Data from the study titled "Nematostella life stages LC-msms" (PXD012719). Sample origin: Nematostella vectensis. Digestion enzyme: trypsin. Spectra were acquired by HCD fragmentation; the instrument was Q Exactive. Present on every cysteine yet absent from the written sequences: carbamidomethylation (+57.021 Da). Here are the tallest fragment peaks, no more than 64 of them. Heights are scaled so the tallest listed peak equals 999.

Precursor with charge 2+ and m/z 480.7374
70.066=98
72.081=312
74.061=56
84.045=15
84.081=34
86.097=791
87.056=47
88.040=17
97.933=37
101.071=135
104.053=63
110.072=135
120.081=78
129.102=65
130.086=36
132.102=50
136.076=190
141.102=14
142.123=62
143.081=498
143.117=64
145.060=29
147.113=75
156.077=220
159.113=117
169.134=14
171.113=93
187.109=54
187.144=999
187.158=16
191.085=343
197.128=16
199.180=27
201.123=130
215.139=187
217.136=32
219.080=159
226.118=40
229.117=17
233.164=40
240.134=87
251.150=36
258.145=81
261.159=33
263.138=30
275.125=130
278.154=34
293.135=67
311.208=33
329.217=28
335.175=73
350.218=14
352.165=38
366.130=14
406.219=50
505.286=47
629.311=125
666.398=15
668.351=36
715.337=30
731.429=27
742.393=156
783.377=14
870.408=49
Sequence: SMLFFGMK
Estimated confidence: medium, 75%
Other contenders: none
Peak identities:
Imm-L/I 86.097
a2 191.085
b2 219.080
y6 742.393
y5 629.311
Imm-F 120.081
y1 147.113
y3 335.175
y1-H2O 129.102
Imm-M 104.053
internal-FFG 352.165
y1-NH3 130.086
y2 278.154
Imm-K-NH3 84.081